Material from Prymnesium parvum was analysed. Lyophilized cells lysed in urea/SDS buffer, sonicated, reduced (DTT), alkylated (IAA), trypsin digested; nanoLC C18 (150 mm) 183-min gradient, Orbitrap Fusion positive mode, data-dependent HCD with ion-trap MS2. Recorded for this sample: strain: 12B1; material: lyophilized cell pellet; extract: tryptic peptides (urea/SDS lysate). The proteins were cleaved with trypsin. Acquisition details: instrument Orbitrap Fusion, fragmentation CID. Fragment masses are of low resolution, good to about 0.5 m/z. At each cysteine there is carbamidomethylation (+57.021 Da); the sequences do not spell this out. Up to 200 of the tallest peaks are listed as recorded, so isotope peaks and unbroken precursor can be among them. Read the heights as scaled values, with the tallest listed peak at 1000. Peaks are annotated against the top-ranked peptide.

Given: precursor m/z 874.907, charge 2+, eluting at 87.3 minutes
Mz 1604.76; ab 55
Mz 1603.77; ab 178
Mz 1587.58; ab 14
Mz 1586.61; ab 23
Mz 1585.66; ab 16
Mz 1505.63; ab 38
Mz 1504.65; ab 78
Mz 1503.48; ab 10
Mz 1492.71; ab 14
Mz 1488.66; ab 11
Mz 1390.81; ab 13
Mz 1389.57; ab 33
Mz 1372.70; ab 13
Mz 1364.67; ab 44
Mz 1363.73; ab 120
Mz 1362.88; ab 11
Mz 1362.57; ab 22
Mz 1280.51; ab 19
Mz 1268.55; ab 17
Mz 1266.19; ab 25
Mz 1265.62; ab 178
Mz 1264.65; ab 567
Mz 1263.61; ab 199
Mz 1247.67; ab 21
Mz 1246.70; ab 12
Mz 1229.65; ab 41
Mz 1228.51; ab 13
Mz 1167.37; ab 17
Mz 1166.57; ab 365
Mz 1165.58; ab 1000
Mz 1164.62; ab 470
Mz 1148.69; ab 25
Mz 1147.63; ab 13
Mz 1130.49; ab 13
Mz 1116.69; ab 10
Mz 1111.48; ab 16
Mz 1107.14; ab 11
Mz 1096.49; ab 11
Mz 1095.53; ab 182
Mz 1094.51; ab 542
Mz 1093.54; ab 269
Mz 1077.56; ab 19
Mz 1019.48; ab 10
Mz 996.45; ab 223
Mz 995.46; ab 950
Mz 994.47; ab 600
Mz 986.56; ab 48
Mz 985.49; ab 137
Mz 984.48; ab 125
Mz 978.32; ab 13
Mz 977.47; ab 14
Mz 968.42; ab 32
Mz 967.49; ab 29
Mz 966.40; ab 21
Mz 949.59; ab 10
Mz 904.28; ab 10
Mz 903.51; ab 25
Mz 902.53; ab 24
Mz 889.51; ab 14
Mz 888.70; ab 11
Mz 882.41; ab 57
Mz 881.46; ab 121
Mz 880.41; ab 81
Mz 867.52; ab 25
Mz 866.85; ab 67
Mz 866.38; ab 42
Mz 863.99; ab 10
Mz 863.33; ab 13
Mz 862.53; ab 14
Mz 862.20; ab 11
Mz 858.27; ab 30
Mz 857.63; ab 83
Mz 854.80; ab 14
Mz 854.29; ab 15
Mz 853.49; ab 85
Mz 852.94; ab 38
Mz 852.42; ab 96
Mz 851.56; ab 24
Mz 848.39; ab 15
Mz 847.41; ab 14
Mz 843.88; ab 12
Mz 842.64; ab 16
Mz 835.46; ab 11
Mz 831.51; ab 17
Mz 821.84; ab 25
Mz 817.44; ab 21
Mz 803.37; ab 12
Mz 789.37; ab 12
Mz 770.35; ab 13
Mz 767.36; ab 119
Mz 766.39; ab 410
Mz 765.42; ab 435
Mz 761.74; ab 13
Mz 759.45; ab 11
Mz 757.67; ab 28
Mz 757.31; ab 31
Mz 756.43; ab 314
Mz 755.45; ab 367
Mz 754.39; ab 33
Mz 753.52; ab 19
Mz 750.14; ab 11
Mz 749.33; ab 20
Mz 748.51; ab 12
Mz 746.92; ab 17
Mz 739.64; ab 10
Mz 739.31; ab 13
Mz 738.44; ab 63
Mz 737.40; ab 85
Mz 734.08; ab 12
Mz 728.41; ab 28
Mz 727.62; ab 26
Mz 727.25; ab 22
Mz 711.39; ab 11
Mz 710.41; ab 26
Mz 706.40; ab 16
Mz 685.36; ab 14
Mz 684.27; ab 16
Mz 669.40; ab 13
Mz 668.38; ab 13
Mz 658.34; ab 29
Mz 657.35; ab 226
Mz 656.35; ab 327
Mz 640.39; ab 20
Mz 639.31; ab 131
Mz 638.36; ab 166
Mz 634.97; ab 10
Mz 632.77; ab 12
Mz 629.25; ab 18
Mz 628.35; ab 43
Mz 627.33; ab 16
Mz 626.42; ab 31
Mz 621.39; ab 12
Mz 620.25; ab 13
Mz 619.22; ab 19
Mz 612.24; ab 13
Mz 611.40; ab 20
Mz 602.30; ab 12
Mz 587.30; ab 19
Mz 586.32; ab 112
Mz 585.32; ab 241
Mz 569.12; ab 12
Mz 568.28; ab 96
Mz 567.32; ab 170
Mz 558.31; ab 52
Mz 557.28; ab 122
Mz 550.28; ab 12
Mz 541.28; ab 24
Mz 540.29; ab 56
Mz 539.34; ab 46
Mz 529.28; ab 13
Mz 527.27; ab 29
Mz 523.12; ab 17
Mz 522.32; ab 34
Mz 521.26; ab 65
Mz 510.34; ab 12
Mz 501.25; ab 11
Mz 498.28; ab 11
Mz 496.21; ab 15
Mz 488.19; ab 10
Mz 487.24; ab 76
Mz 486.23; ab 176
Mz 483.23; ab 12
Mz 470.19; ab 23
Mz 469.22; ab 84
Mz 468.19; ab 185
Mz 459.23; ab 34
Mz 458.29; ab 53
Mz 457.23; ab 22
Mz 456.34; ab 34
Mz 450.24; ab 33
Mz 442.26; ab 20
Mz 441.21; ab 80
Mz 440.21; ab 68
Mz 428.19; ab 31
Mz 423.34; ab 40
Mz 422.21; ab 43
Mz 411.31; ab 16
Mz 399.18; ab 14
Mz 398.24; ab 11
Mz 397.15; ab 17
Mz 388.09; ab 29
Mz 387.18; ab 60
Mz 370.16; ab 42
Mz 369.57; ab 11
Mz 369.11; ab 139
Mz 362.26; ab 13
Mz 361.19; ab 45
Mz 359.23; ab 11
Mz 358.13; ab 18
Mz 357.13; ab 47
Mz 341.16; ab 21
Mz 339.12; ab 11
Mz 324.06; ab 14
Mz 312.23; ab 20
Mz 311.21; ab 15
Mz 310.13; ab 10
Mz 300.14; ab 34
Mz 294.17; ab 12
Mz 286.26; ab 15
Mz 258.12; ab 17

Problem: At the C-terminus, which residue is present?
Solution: K, lysine.

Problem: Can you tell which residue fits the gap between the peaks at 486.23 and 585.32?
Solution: The spacing comes out at 99.09. That corresponds to valine (V), residue mass 99.07.

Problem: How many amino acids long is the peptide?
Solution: Length: 16 residues.

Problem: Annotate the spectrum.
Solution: y3 +DVK at 361.19, y4 +C at 521.26, y6 +PF at 765.42, y7 +D at 880.41, y8 +N at 994.47, y9 +V at 1093.54, y10 +A at 1164.62, y11 +V at 1263.61, b4 at 387.18, b5 +V at 486.23, b6 +V at 585.32, b7 +A at 656.35, b8 +V at 755.45, b10 +ND at 984.48, b4-H2O at 369.11, b5-H2O at 468.19, b6-H2O at 567.32, b7-H2O at 638.36, b8-H2O at 737.40, b9-H2O at 851.56, b9-NH3 at 852.42, b10-H2O at 966.40, b10-NH3 at 967.49, a5 at 458.29, a6 at 557.28, a7 at 628.35, y3+i at 362.26, b5+i at 487.24, b6+i at 586.32

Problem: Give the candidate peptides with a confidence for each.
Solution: EGAEVVAVNDPFCDVK
How sure: very strong, 99%